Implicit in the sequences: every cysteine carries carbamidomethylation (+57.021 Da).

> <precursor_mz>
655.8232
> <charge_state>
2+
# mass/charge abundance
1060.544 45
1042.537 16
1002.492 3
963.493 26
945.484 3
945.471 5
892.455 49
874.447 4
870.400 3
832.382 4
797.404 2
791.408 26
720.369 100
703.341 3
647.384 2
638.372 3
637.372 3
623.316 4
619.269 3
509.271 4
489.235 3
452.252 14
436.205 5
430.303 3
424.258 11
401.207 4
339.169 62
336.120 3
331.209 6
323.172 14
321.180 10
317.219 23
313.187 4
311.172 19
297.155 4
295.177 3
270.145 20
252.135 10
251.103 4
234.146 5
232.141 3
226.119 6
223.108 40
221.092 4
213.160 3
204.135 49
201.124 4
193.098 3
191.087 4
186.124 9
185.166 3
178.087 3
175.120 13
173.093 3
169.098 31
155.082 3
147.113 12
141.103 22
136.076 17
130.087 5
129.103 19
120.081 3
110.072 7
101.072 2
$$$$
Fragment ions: y1 at 175.120 | y2 at 232.141 | y3 at 331.209 | y5 at 623.316 | y6 at 720.369 | y7 at 791.408 | y8 at 892.455 | y9 at 963.493 | y10 at 1060.544 | b2 at 251.103 | y6-NH3 at 703.341 | y8-H2O at 874.447 | y9-H2O at 945.484 | y10-H2O at 1042.537 | a2 at 223.108 | int. PA-CO at 141.103 | int. AT-H2O at 155.082 | int. PA at 169.098 | int. AT at 173.093 | int. PAT-H2O at 252.135 | int. PAT at 270.145 | int. PYEV at 489.235 | Y immonium at 136.076
Suggested sequence: SYPATAPYEVGR - 0.99
Mods: none
Share of listed intensity explained: 56%
Bond coverage: 9 of 11
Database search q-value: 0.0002
Protein: UPF0336 protein SRIMR7_22190 (SRIMR7_22190, A0ABY3Z3G8)
Location: 11-22
Taxon: Streptomyces rimosus
Measured neutral mass: 1309.632 Da

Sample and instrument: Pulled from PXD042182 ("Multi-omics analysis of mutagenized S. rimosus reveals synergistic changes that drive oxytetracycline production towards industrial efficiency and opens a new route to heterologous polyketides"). The sample was prepared from Streptomyces rimosus subsp. rimosus. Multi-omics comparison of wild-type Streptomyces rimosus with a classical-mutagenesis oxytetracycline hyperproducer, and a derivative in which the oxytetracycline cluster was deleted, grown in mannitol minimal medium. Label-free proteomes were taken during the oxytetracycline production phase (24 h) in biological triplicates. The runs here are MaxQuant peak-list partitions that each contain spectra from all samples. Experimental condition: material: cells. Enzymatic digestion was performed using trypsin. The mass spectrometer was Q Exactive HF. Charge deconvolution was applied to those fragments whose charge was readable.